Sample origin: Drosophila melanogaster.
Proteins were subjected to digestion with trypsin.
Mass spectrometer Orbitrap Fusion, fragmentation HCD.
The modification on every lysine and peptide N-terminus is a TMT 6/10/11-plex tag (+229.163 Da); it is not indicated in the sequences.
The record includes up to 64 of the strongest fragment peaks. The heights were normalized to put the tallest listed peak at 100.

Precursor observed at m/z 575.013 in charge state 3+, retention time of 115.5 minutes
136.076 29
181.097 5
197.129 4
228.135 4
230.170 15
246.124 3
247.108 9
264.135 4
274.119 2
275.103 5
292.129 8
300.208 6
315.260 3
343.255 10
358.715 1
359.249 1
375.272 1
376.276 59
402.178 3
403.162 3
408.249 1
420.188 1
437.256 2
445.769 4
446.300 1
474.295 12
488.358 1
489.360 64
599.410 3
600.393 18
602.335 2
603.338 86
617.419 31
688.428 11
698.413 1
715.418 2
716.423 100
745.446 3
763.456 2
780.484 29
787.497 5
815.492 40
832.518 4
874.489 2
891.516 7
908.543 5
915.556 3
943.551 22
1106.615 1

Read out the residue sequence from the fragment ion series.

With m/z 575.013 and charge 3+, the precursor has a neutral mass of 1722.017 Da.

Start at 19.018 (water plus a proton) and follow the y series from the C-terminus:
y1 376.276: +357.258 = K(+229.16)
y2 489.360: +113.084 = L/I
y3 617.419: +128.059 = Q
y4 780.484: +163.065 = Y
y5 908.543: +128.059 = Q
Difference between MH+ and the last y ion: 814.48 = an unassigned stretch

b series from the N-terminal end, starting value H+ (1.007):
b1 343.255: +342.248 = L/I with the terminal +229.16
b2 474.295: +131.040 = M
b3 603.338: +129.043 = E
b4 716.423: +113.085 = L/I
b5 815.492: +99.069 = V
b6 943.551: +128.059 = Q
b7 1106.615: +163.064 = Y
Mass difference, last b ion to MH+ minus H2O: 598.40 = an unassigned stretch

The matched peptide is LMELVQYQLK, calculated mass 1722.016 Da. The steps do not tell L from I, so the letters chosen there are not shown by the ladders.

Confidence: 99%
Identified fragments: 376.276 [y1], 489.360 [y2], 617.419 [y3], 780.484 [y4], 908.543 [y5], 343.255 [b1], 474.295 [b2], 603.338 [b3], 716.423 [b4], 815.492 [b5], 943.551 [b6], 1106.615 [b7], 359.249 [y1-NH3], 599.410 [y3-H2O], 600.393 [y3-NH3], 763.456 [y4-NH3], 891.516 [y5-NH3], 698.413 [b4-H2O], 315.260 [a1], 446.300 [a2], 688.428 [a4], 787.497 [a5], 915.556 [a6], 228.135 [VQ internal], 264.135 [QY-CO internal], 292.129 [QY internal], 420.188 [QYQ internal], 136.076 [Y immonium], 230.170 [whole tag]